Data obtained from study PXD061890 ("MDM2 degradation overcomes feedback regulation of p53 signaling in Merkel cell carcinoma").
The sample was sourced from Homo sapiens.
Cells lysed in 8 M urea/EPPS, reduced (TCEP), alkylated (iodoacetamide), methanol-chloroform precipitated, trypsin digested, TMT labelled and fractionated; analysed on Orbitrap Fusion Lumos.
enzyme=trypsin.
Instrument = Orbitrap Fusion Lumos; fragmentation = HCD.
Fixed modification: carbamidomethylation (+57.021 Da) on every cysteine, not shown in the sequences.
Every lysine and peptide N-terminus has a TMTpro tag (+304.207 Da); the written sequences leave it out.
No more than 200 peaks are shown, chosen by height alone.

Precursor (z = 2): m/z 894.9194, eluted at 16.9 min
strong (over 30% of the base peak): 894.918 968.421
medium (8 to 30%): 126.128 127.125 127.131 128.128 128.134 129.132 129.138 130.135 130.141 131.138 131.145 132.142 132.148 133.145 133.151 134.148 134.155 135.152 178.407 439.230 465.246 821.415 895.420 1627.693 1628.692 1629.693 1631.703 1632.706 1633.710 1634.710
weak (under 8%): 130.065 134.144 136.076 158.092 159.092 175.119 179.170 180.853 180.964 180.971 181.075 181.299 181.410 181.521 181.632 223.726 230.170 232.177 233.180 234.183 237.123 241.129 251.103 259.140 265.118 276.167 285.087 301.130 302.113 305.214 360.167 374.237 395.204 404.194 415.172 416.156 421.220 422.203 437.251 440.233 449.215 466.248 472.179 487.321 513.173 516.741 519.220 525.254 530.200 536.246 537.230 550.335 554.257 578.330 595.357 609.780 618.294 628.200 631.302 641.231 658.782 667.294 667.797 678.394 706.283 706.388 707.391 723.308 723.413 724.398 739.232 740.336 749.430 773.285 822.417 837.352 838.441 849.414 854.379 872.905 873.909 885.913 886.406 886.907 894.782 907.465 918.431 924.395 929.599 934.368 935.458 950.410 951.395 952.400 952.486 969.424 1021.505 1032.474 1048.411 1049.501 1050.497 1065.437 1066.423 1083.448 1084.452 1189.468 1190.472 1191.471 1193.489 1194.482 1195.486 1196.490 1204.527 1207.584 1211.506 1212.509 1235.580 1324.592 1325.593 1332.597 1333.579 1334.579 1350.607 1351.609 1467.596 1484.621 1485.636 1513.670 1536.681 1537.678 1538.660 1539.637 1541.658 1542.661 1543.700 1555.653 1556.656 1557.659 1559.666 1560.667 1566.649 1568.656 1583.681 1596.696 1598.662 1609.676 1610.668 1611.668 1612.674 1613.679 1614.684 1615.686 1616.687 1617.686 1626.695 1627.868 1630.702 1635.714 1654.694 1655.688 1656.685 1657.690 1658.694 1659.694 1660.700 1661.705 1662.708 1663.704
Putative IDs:
1. CLQDNNWDYTR, probability 99%
Modified residues: only the fixed ones
Elemental formula: C70[13C]7H114N20[15N]2O25S
Calculated monoisotopic mass: 1787.8222 Da
Precursor mass error: +1.2 ppm
Matched intensity: 72%
Backbone bonds with an ion: 10 of 10
From protein: Nuclear RNA export factor 1 (NXF1, Q9UBU9)
Assignments: 175.119 = y1, 276.167 = y2, 439.230 = y3, 554.257 = y4, 740.336 = y5, 854.379 = y6, 968.421 = y7, 1083.448 = y8, 1211.506 = y9, 1324.592 = y10, 465.246 = b1, 578.330 = b2, 706.388 = b3, 821.415 = b4, 935.458 = b5, 1049.501 = b6, 1235.580 = b7, 1350.607 = b8, 1513.670 = b9, 158.092 = y1-NH3, 259.140 = y2-NH3, 421.220 = y3-H2O, 422.203 = y3-NH3, 536.246 = y4-H2O, 537.230 = y4-NH3, 723.308 = y5-NH3, 837.352 = y6-NH3, 950.410 = y7-H2O, 951.395 = y7-NH3, 1065.437 = y8-H2O, 1066.423 = y8-NH3, 1193.489 = y9-H2O, 1194.482 = y9-NH3, 918.431 = b5-NH3, 1032.474 = b6-NH3, 1332.597 = b8-H2O, 1333.579 = b8-NH3, 1596.696 = b10-H2O, 437.251 = a1, 550.335 = a2, 678.394 = a3, 907.465 = a5, 1021.505 = a6, 1207.584 = a7, 885.913 = parent-H2O²⁺, 886.406 = parent-NH3²⁺, 894.918 = parent²⁺, 237.123 = internal YT-CO, 265.118 = internal YT, 301.130 = internal NW, 302.113 = internal WD, 415.172 = internal NNW, 416.156 = internal NWD, 472.179 = internal QDNN, 530.200 = internal DNNW, 136.076 = imm Y, 159.092 = imm W, 305.214 = intact tag, 126.128 = tag reporter, 127.125 = tag reporter, 127.131 = tag reporter, 128.128 = tag reporter, 128.134 = tag reporter, 129.132 = tag reporter, 129.138 = tag reporter, 130.135 = tag reporter, 130.141 = tag reporter, 131.138 = tag reporter, 131.145 = tag reporter, 132.142 = tag reporter, 132.148 = tag reporter, 133.145 = tag reporter, 133.151 = tag reporter, 134.144 = tag reporter, 134.148 = tag reporter, 134.155 = tag reporter, 135.152 = tag reporter, 440.233 = y3+i, 466.248 = b1+i, 707.391 = b3+i, 822.417 = b4+i, 886.907 = parent-NH3²⁺+i, 895.420 = parent²⁺+i, 952.400 = y7-NH3+i, 969.424 = y7+i, 1050.497 = b6+i, 1084.452 = y8+i, 1195.486 = y9-NH3+i, 1196.490 = y9-NH3+2i, 1212.509 = y9+i, 1325.593 = y10+i, 1334.579 = b8-NH3+i, 1351.609 = b8+i